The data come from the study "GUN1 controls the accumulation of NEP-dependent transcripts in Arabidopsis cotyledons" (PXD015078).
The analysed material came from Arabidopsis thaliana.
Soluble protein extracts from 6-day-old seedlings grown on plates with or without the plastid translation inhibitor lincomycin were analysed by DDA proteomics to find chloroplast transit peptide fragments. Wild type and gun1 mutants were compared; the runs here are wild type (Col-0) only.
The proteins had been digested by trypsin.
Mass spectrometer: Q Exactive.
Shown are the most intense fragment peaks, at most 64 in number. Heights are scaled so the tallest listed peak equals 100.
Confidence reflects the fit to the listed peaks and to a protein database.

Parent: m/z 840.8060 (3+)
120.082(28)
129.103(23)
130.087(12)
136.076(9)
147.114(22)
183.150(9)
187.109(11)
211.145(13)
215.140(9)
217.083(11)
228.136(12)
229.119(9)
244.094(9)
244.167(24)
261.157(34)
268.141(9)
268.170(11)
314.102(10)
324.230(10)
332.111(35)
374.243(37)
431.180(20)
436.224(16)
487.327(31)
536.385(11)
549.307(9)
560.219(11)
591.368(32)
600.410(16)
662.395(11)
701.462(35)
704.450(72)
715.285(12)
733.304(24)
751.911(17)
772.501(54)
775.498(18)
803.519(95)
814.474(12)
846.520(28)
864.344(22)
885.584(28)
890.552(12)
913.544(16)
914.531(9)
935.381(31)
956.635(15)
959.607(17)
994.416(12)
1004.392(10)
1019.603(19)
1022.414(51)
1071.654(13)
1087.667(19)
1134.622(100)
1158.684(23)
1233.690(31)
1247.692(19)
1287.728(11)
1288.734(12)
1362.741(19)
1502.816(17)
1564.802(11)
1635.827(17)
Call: [-17.0265]-QRPLLIVSEDVESDALATLILNK - 0.99
Molecular formula: C112H190N28O37 | Precursor error: +4.6 ppm | Explained intensity: 69% | Cleavages seen: 19 of 22 | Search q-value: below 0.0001 | Measured neutral mass: 2519.396 Da
Marked peaks:
147.114: y1
261.157: y2
374.243: y3
487.327: y4
244.167: y4^2+
600.410: y5
701.462: y6
772.501: y7
885.584: y8
956.635: y9
1071.654: y10
1158.684: y11
1287.728: y12
268.141: b2
591.368: b5
704.450: b6
803.519: b7
890.552: b8
1019.603: b9
1134.622: b10
1233.690: b11
1362.741: b12
1564.802: b14
1635.827: b15
129.103: y1-18
130.087: y1-17
183.150: internal PL-28
187.109: internal VS
211.145: internal PL
215.140: internal TL
217.083: internal SE
228.136: internal LN
229.119: internal VE
314.102: internal SED-18
324.230: internal PLL
332.111: internal SED
431.180: internal VSED
536.385: internal PLLIV
1288.734: y12 iso1